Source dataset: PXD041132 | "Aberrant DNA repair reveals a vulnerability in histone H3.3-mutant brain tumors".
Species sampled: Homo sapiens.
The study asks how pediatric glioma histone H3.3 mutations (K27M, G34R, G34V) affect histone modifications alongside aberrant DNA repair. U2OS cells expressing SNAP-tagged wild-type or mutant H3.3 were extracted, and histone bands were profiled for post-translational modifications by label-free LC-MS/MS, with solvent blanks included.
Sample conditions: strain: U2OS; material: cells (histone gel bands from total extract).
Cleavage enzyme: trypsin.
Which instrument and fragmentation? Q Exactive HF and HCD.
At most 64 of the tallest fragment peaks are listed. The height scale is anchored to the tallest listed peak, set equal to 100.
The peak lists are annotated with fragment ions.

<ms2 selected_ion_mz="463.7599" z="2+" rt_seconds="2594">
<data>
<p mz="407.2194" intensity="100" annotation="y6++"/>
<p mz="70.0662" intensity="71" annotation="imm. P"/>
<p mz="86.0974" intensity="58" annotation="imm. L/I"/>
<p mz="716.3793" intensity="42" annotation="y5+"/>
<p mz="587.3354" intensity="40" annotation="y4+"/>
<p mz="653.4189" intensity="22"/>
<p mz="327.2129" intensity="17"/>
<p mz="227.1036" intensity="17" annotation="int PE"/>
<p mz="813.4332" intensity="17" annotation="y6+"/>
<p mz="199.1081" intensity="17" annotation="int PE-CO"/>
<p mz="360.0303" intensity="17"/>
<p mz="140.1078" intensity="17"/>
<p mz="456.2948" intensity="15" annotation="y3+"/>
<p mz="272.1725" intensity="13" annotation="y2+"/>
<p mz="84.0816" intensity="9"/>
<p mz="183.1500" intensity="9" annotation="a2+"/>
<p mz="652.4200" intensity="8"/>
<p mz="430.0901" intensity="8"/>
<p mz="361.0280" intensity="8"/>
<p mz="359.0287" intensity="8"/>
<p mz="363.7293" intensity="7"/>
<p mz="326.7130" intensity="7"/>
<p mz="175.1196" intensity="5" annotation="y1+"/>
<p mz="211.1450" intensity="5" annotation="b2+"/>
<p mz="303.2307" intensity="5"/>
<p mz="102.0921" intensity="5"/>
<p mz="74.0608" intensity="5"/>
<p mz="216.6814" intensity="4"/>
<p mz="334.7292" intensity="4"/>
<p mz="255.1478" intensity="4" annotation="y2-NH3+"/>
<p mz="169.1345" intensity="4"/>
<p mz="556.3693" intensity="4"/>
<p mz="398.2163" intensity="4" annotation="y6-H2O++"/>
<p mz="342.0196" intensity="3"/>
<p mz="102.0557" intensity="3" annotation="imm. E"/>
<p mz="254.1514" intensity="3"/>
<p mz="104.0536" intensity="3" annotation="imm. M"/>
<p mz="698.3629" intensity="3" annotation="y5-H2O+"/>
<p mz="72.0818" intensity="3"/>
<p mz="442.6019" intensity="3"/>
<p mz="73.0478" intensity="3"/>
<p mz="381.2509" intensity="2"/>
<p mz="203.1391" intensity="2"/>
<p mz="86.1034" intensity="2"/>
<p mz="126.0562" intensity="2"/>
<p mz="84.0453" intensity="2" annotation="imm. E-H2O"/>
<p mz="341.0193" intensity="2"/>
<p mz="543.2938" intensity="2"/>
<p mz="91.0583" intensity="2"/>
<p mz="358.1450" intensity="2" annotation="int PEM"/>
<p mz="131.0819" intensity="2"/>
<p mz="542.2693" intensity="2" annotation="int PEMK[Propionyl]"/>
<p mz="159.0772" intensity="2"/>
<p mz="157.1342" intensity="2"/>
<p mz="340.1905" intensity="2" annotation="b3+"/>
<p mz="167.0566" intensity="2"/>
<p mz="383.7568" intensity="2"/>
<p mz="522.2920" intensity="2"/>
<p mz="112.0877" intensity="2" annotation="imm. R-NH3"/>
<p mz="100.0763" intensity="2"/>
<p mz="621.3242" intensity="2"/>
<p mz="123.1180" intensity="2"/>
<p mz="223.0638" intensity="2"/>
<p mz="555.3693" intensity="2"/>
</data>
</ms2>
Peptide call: LPEMK[Propionyl]PR (confidence 90%)
Molecular formula: C41H71N11O11S
Error: -0.3 ppm
Intensity explained: 68%
Bonds covered: 6 of 6
Protein match: Protein AAR2 homolog (AAR2, Q9Y312)
Neutral mass: 925.505 Da
Stretches of unproven order: none